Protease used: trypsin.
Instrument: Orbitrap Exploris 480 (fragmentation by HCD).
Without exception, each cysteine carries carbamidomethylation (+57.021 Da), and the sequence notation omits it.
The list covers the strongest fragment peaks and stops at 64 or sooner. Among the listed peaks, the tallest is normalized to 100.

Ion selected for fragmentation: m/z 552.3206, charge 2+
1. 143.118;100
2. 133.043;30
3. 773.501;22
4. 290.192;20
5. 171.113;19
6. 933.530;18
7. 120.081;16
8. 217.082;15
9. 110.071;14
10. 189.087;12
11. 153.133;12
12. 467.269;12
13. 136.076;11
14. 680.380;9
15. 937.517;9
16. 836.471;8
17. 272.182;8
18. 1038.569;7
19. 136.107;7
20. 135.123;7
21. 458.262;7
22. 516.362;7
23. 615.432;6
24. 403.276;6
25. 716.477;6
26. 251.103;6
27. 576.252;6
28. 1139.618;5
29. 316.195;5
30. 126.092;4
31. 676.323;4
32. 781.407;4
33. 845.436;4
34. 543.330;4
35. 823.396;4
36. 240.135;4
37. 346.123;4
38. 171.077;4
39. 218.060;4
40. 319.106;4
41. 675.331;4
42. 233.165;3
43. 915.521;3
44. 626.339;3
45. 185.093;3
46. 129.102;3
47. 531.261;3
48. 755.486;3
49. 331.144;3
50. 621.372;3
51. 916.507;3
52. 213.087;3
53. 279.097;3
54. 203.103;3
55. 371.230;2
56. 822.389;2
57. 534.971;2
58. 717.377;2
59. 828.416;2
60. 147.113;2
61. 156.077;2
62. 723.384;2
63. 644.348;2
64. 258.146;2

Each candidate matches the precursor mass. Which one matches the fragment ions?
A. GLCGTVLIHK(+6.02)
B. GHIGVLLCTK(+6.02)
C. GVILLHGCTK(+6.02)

Option A, GLCGTVLIHK(+6.02). How many b and y ions does each candidate match? 11 for A, 1 for B and 1 for C.

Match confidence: 0.99
Assignments: imm. H at 110.071; imm. C(cam) at 133.043; y1-H2O at 135.123; y1-NH3 at 136.107; a2 at 143.118; y1 at 153.133; b2 at 171.113; int(CG) at 218.060; int(GTV-H2O) at 240.135; int(GTV) at 258.146; y2-H2O at 272.182; y2 at 290.192; int(CGT) at 319.106; b3 at 331.144; int(GTVL) at 371.230; y3 at 403.276; y8-H2O++ at 458.262; y8++ at 467.269; y4 at 516.362; y5 at 615.432; y6 at 716.477; y7-H2O at 755.486; y7 at 773.501; y8-H2O at 915.521; y8-NH3 at 916.507; y8 at 933.530